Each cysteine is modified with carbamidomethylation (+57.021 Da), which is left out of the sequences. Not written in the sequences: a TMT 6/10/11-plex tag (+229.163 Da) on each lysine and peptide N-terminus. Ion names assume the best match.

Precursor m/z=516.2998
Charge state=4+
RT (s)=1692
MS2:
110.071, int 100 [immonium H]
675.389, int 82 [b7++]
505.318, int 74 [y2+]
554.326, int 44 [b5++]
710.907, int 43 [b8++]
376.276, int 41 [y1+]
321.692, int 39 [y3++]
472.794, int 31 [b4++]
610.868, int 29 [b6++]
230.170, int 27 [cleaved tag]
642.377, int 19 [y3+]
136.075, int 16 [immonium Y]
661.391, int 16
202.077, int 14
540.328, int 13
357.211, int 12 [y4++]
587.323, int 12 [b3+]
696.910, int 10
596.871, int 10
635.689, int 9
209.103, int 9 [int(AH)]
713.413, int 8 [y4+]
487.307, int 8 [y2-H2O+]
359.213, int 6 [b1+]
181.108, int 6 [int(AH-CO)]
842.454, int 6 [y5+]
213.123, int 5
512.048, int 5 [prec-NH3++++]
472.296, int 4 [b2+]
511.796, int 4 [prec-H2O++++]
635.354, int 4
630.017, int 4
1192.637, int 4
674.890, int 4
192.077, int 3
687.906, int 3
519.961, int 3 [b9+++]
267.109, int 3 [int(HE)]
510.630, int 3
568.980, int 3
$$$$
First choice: EIDKYLEAHEK - high, 99%
Modifications: only the fixed ones
Formula: C85[13C]12H155N18[15N]3O27
Calculated mass: 2061.1715 Da
Mass error: -0.7 ppm
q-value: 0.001
Protein: Peptidoglycan glycosyltransferase (EU348_18195, A0A411DRK9)
Location: 301-311
Measured neutral mass: 2061.170 Da

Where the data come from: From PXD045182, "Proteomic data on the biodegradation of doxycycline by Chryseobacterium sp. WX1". The origin of the sample is Chryseobacterium sp. P567. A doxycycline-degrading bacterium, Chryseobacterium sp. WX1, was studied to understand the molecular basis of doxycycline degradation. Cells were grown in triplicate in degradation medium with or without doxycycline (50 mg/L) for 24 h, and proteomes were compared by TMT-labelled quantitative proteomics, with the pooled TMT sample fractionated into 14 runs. Experimental condition: strain: WX1; material: cells; time: 24 h; medium: doxycycline degradation medium. Proteolysis was carried out with trypsin. Measured on Orbitrap Exploris 480 (HCD).